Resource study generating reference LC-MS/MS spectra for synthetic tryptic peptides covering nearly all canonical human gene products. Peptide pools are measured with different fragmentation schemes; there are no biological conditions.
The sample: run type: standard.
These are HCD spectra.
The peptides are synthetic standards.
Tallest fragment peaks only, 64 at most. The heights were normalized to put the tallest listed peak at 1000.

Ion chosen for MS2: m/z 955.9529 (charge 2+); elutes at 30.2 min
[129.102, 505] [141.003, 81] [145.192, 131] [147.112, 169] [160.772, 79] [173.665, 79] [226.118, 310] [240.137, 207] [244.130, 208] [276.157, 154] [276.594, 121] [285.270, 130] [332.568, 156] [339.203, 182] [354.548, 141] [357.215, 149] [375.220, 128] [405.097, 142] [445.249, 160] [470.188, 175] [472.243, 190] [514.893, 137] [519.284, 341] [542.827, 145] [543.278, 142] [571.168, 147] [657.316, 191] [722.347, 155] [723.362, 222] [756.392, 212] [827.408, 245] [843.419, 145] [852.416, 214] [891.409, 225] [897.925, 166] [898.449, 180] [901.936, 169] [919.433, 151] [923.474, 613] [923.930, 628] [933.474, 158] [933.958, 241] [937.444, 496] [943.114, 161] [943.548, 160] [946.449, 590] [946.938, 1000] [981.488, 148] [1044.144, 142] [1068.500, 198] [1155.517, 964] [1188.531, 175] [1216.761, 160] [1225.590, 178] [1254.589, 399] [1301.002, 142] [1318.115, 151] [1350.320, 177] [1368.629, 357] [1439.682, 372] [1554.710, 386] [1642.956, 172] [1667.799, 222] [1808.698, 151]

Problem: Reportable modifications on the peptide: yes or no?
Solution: The answer is no.

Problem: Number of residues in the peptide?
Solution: Its length is 18 residues.

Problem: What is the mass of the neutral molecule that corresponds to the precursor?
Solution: 1909.891 Da, obtained as 2 × (m/z − 1.00728).

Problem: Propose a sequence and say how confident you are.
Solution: DKLDANVSSEEGFGSVEK
Assignment confidence: 99%

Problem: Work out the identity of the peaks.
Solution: y(1)-H2O = 129.102 | y(1) = 147.112 | b(2)-H2O = 226.118 | b(2) = 244.130 | y(2) = 276.157 | b(3)-H2O = 339.203 | b(3) = 357.215 | y(3) = 375.220 | b(4) = 472.243 | y(5) = 519.284 | b(5) = 543.278 | b(6) = 657.316 | y(7) = 723.362 | b(7) = 756.392 | b(8) = 843.419 | y(8) = 852.416 | y(17)²⁺ = 898.449 | prec-H2O²⁺ = 946.938 | y(10) = 1068.500 | y(11) = 1155.517 | b(11) = 1188.531 | y(12) = 1254.589 | y(13) = 1368.629 | y(14) = 1439.682 | y(15) = 1554.710 | y(16) = 1667.799

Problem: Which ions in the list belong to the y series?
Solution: y1, y2, y3, y5, y7, y8, y10, y11, y12, y13, y14, y15, y16 and y17.